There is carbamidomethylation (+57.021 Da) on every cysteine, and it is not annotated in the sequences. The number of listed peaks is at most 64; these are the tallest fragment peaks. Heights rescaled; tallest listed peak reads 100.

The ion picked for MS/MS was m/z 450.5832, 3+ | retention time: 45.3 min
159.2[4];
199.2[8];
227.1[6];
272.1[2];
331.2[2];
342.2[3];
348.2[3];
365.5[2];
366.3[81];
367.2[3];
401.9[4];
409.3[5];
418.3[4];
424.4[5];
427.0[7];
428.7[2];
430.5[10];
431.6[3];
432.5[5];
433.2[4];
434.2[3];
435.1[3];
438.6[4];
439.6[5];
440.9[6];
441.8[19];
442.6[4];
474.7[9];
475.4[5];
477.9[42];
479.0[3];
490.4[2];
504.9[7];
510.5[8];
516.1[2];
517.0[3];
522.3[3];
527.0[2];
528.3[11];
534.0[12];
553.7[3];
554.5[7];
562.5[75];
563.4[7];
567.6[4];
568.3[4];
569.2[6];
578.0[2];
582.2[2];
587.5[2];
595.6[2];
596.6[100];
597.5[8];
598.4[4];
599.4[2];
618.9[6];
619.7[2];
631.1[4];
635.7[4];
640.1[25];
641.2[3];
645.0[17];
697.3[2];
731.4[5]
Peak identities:
| m/z | ion |
|---|---|
| 272.1 | y2 |
| 409.3 | y3 |
| 522.3 | y4 |
| 474.7 | y8²⁺ |
| 510.5 | y9²⁺ |
| 596.6 | y11²⁺ |
| 640.1 | y12²⁺ |
| 159.2 | b2 |
| 331.2 | b4 |
| 430.5 | y7-H2O²⁺ |
Candidate peptides:
* ASGDAAELLIHPR, probability 0.99
Mods: none | Molecular formula: C58H96N18O19 | Precursor error: +13.2 ppm | Share of listed intensity explained: 28% | Bonds covered: 7 of 12 | Neutral mass: 1348.728 Da | Order not fixed by the main ion series: G3-D4, A6-L9, P12-R13

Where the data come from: Recorded for this sample: organism: Azotobacter chroococcum; strain: NCIMB 8003; material: cells. Protease: trypsin. Acquisition details: instrument Orbitrap Fusion, fragmentation CID. Expect fragment mass errors of up to 0.5 m/z.